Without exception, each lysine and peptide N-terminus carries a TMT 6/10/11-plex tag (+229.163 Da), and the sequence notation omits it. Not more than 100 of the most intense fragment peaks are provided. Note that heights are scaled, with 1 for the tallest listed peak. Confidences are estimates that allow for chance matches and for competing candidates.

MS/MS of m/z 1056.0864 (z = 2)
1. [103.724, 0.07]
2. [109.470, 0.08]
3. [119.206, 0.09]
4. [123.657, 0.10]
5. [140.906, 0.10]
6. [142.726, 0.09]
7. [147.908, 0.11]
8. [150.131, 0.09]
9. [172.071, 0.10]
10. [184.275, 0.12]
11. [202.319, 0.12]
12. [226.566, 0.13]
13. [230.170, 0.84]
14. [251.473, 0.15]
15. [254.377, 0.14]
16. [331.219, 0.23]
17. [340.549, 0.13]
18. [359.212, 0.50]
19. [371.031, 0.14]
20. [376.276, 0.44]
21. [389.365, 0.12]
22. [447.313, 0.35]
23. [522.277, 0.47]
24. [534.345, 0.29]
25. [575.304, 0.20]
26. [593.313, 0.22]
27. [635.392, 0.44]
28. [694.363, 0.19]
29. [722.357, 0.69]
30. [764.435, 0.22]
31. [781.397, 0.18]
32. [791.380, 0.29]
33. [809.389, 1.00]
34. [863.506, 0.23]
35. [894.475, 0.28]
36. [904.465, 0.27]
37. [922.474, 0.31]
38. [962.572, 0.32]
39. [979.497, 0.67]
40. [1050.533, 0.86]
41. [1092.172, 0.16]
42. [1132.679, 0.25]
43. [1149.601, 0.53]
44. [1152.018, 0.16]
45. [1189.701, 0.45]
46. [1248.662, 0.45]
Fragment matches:
809.389,b5
1050.533,b8
230.170,whole tag
722.357,b4
979.497,b7
1149.601,b9
359.212,b1
522.277,b2
1248.662,b10
1189.701,y10
376.276,y1
635.392,y4
447.313,y2
962.572,y7
922.474,b6
534.345,y3
791.380,b5-H2O
894.475,a6
904.465,b6-H2O
1132.679,y9
863.506,y6
331.219,a1
593.313,b3
764.435,y5
575.304,b3-H2O
694.363,a4
781.397,a5
Best hit: EYAESIGAVVVETSAK
Chance of being right: 99%
PTMs: only the fixed ones; Precursor mass error: +0.9 ppm; Explained intensity: 84%; Bonds covered: 15 of 15; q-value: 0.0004; Neutral mass: 2110.158 Da; Order taken from the database: none

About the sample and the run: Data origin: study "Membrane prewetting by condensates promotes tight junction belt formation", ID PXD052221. Derived from Canis lupus familiaris. The sample: strain: MDCK-II. Protein cleavage by trypsin. Instrument: Orbitrap Fusion Lumos.